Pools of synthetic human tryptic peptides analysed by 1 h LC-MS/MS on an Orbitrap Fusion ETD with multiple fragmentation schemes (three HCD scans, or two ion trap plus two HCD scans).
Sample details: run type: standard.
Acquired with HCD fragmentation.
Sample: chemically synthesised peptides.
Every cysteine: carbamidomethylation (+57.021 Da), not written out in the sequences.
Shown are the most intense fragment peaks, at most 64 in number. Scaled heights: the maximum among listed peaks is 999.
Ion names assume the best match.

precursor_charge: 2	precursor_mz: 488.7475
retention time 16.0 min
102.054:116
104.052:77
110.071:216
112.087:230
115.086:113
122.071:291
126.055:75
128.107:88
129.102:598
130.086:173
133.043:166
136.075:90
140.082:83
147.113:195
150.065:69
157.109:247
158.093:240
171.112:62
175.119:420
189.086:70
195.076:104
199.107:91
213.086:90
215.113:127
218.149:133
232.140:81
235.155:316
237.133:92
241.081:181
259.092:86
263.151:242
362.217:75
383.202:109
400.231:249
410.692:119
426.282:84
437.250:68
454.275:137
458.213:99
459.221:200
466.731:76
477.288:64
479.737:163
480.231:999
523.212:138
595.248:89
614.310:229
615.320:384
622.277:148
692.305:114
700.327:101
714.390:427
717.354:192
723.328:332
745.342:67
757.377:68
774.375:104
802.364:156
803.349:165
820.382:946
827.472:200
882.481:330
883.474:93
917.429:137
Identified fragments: y1 = 175.12 | y2 = 232.14 | y4 = 523.21 | y5 = 622.28 | y6 = 723.33 | y7 = 820.38 | y7 2+ = 410.69 | b4 = 454.28 | b5 = 614.31 | b6 = 745.34 | b7 = 802.36 | y1-H2O = 157.11 | y1-NH3 = 158.09 | y2-NH3 = 215.11 | y7-NH3 = 803.35 | b2-NH3 = 237.13 | b4-NH3 = 437.25 | a4 = 426.28 | a6 = 717.35 | a7 = 774.38 | parent-H2O 2+ = 479.74 | parent-NH3 2+ = 480.23 | immonium M = 104.05 | immonium R-NH3 = 112.09 | immonium C(cam) = 133.04
Leading candidate: RPTVCMGR
Assignment confidence: 0.90
Also possible: -
Chemical formula: C38H69N15O11S2
Theoretical neutral mass: 975.4742 Da
Precursor mass error: +6.3 ppm
Precursor neutral mass: 975.480 Da